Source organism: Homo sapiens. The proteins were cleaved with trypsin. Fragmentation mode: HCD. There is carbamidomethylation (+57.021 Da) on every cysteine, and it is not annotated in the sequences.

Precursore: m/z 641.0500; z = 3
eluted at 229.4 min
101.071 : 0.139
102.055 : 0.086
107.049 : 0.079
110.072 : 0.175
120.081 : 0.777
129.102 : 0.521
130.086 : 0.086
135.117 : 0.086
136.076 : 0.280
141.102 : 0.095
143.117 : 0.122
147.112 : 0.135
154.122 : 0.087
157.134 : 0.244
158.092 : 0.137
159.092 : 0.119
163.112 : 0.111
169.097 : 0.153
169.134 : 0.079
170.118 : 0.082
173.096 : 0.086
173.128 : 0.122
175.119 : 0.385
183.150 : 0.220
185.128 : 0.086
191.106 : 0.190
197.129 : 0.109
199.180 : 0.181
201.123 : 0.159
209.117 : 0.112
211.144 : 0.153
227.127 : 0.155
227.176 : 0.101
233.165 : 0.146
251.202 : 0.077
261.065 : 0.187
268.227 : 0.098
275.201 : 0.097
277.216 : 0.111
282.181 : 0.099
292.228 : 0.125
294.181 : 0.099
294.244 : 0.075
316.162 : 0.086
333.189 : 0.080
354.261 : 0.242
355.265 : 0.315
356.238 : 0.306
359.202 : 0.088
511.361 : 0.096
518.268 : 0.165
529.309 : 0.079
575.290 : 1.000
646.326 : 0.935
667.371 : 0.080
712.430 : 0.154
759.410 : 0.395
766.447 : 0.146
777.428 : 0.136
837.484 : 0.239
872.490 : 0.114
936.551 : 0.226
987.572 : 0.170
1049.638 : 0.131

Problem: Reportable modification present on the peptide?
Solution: Yes. Mods: cyclisation to pyroglutamate on the N-terminus.

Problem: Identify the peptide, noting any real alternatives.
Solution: [Gln->pyro-Glu]-QISLNKVAVLLLAGGQGTR [90%]

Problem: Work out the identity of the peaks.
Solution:
101.071: Imm-Q
158.092: y1-NH3
175.119: y1
197.129: a2
316.162: y3-NH3
333.189: y3
518.268: y5
575.290: y6
646.326: y7
667.371: b6
759.410: y8
766.447: b7
837.484: b8
872.490: y9
936.551: b9
1049.638: b10

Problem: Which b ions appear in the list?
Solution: b6, b7, b8, b9 and b10.